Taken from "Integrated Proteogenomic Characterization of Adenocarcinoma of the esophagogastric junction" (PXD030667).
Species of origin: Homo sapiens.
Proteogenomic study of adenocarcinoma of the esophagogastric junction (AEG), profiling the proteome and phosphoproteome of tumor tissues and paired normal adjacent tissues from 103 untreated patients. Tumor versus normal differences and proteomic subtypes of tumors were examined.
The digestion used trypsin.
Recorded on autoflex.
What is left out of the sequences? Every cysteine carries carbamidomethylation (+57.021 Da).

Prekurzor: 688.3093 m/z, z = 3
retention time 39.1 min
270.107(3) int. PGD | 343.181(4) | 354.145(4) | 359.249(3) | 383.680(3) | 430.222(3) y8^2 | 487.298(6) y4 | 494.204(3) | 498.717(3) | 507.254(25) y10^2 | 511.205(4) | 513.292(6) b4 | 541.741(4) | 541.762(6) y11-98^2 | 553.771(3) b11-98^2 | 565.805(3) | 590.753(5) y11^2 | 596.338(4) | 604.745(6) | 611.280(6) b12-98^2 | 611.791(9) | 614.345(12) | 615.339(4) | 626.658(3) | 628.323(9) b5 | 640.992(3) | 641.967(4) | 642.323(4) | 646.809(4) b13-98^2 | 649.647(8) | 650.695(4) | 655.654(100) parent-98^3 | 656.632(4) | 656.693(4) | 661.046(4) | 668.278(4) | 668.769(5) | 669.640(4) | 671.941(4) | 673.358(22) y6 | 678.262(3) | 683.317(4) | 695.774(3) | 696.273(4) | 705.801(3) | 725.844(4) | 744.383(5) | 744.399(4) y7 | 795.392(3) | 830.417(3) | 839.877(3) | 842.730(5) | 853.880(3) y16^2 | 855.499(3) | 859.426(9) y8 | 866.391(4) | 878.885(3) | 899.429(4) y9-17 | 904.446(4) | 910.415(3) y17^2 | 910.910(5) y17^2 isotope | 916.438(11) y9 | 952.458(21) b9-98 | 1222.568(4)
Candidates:
1) GWLRDPSAS(+79.97)PGDAGEQAIR 0.98
PTMs: phosphorylation on S9
Intensity explained: 59%
Backbone bonds with an ion: 11 of 18
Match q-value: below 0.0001
From protein: Vinculin (VCL, P18206)
Neutral mass: 2061.906 Da
Order not shown by the fragments: G1-W2, P6-A8, G14-E15, Q16-R19